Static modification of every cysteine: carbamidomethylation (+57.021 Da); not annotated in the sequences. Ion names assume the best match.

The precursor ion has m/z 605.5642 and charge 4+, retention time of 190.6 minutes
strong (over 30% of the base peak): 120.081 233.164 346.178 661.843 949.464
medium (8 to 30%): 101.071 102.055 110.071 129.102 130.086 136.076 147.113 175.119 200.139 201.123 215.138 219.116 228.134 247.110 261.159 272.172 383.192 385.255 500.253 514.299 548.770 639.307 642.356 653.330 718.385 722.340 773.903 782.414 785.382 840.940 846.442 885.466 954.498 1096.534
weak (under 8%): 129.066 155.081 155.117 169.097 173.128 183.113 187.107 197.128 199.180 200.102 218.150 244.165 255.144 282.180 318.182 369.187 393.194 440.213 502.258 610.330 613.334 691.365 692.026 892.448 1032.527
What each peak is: 101.07 -> imm(Q), 102.06 -> imm(E), 175.12 -> y1, 183.11 -> b2-CH4SO, 219.12 -> a2, 247.11 -> b2, 255.14 -> y2-NH3, 272.17 -> y2, 282.18 -> b3-CH4SO, 318.18 -> a3, 346.18 -> b3, 369.19 -> int. PRD, 383.19 -> int. PGLD, 385.26 -> y3, 440.21 -> int. PGLDG, 500.25 -> b5, 514.30 -> y4, 613.33 -> b6, 642.36 -> y5, 653.33 -> y11-NH3++, 661.84 -> y11++, 692.03 -> y19+++, 718.39 -> y12++, 773.90 -> y13-NH3++, 782.41 -> y13++, 785.38 -> b8, 846.44 -> y15++, 954.50 -> y8
Peptide call: M[+15.9949]VVPGLDGAQIPRDPSQQELPR
Chance of being right: 99%
Chemical formula: C103H171N31O34S | Share of listed intensity explained: 47% | Backbone bonds with an ion: 15 of 21 | Organism: Homo sapiens | Residues the ladder does not order: M1-V2, P4-G5, P12-D14, P15-Q17

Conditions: The analysed material came from Homo sapiens. The sample: material: cell line; strain: PEO4. The sample was digested using trypsin. These are HCD spectra.